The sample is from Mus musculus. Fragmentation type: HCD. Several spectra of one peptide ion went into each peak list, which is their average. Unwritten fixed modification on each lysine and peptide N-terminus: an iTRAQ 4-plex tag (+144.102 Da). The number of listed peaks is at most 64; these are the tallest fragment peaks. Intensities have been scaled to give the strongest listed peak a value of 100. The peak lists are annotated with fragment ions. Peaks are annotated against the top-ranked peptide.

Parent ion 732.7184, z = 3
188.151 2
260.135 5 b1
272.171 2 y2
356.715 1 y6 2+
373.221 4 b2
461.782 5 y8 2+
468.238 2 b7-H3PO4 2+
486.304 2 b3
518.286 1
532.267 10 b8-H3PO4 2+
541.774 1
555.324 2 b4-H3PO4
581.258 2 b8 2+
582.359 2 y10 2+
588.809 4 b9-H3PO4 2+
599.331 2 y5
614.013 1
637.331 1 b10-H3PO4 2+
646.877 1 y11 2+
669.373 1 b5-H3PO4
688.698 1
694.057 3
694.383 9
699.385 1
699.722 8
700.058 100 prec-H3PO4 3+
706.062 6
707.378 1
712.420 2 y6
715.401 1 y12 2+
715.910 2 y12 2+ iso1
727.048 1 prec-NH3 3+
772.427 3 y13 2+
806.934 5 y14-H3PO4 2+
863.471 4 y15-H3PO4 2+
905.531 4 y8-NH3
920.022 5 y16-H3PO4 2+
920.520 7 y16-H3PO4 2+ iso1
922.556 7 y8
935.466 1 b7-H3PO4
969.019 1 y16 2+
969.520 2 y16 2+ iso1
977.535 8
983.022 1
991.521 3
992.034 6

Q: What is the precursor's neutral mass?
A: Applying (m/z − 1.00728) × 3 yields 2195.133 Da.

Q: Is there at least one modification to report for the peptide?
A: Yes, the peptide carries phosphorylation on S4.

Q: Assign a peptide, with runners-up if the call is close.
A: DLIS(+79.97)NHEQLPILGNRPR
Confidence: 0.99

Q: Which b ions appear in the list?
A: b1, b2, b3 and b8.

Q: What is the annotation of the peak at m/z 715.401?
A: m/z 715.401: y12 2+, the last 12 residues (HEQLPILGNRPR), charge 2+.

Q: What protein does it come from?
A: H-2 class II histocompatibility antigen gamma chain (Cd74, P04441), residues 6 to 22.